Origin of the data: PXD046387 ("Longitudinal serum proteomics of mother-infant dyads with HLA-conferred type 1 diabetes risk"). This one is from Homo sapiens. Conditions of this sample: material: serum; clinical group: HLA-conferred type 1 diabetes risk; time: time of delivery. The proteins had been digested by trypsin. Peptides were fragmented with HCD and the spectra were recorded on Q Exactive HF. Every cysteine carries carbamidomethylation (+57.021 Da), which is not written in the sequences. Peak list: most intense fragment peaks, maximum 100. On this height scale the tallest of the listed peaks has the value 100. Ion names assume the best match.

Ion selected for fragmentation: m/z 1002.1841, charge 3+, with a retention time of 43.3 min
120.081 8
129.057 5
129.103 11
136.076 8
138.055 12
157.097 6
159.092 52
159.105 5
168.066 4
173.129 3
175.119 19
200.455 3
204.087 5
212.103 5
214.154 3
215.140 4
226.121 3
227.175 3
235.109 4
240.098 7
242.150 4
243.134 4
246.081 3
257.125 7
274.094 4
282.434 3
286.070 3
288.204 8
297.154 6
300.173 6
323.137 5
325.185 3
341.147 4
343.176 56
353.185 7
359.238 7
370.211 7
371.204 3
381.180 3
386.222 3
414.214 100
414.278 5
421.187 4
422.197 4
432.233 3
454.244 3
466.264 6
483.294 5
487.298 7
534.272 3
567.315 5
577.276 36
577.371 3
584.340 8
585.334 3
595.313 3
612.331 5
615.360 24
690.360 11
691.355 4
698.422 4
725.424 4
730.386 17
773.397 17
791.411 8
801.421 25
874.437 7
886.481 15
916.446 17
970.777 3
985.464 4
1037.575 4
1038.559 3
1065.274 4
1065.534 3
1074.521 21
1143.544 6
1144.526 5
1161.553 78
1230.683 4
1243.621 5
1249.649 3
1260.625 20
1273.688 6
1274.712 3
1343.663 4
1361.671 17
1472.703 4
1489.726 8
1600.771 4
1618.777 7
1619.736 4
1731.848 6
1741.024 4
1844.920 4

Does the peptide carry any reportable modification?
Yes, the peptide is modified: carbamylation on the N-terminus.

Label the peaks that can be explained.
m/z 175.119: y1
m/z 288.204: y2
m/z 359.238: y3
m/z 487.298: y4
m/z 615.360: y5
m/z 730.386: y6
m/z 801.421: y7
m/z 916.446: y8
m/z 1074.521: y10
m/z 1161.553: y11
m/z 1260.625: y12
m/z 1361.671: y13
m/z 1489.726: y14
m/z 1618.777: y15
m/z 1731.848: y16
m/z 1844.920: y17
m/z 157.097: b1
m/z 343.176: b2
m/z 414.214: b3
m/z 577.276: b4
m/z 690.360: b5
m/z 791.411: b6
m/z 1273.688: b10
m/z 985.464: y9-H2O
m/z 1143.544: y11-H2O
m/z 1144.526: y11-NH3
m/z 1343.663: y13-H2O
m/z 1472.703: y14-NH3
m/z 1600.771: y15-H2O
m/z 773.397: b6-H2O
m/z 886.481: b7-H2O
m/z 129.103: a1
m/z 386.222: a3
m/z 214.154: internal IQ-CO
m/z 215.140: internal LT
m/z 227.175: internal LL
m/z 235.109: internal AY
m/z 242.150: internal IQ
m/z 243.134: internal LE
m/z 257.125: internal QQ
m/z 370.211: internal IQQ
m/z 421.187: internal WAY
m/z 483.294: internal IQQL
m/z 534.272: internal WAYL
m/z 136.076: Y immonium
m/z 159.092: W immonium

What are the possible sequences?
[+43.0058]-LWAYLTIQQLLEQTVSASDADQQALR
Probability correct: 90%

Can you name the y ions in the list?
y1, y2, y3, y4, y5, y6, y7, y8, y10, y11, y12, y13, y14, y15, y16 and y17.

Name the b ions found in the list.
b1, b2, b3, b4, b5, b6 and b10.